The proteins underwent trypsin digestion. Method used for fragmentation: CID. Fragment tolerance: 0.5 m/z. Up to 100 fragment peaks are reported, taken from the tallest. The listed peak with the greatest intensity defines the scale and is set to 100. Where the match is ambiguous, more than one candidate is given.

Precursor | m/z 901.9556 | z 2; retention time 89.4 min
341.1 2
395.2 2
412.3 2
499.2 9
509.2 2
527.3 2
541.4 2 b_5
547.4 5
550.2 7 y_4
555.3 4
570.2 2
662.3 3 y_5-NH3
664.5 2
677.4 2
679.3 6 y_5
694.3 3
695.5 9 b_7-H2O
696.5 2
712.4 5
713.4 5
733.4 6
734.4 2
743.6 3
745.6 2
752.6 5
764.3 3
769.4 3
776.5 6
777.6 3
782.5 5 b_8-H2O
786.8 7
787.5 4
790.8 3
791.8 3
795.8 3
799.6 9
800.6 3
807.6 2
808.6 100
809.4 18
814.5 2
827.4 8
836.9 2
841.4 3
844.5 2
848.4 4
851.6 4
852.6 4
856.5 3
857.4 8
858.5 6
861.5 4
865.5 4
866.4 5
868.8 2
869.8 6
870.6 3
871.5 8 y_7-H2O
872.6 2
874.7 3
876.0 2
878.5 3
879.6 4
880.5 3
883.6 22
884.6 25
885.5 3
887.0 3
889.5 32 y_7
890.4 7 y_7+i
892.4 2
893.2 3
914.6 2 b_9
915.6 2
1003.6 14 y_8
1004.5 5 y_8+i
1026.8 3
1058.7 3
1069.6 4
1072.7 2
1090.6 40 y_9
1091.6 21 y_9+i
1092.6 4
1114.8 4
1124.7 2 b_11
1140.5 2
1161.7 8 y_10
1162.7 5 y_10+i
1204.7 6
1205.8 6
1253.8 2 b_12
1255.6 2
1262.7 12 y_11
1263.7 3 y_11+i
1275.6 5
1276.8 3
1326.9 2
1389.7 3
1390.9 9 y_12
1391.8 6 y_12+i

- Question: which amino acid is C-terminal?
  It is arginine (R).

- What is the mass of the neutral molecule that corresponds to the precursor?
  1801.897 Da, obtained as 2 × (m/z − 1.00728).

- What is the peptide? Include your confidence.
  1. IVSLQTASNPIEC[+57.0215]SQR (secure)